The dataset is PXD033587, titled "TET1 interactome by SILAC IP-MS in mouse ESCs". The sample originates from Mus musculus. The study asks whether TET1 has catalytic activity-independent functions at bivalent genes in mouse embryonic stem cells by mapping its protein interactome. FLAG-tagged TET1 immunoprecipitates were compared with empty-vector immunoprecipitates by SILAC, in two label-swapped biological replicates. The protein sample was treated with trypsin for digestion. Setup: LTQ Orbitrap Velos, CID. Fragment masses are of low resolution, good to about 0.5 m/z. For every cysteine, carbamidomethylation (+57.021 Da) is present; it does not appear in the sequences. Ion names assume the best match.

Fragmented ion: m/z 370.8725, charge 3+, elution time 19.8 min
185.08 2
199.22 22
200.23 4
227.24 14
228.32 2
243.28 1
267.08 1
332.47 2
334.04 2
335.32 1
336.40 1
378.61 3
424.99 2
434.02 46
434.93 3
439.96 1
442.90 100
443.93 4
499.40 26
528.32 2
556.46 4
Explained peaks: 556.46 = y4; 378.61 = y6++; 442.90 = y7++; 499.40 = y8++; 227.24 = b2; 434.02 = y7-H2O++; 199.22 = a2
Interpretation: LLEAQSHFR[Label:13C(6)15N(4)], 99%
Calculated monoisotopic mass: 1109.5857 Da
Precursor mass error: +9.0 ppm
Matched intensity: 88%
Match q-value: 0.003
From protein: Spectrin alpha chain, non-erythrocytic 1 (Sptan1, P16546)
Taxon: Mus musculus
Observed mass: 1109.596 Da
Residues the ladder does not order: A4-Q5, S6-R9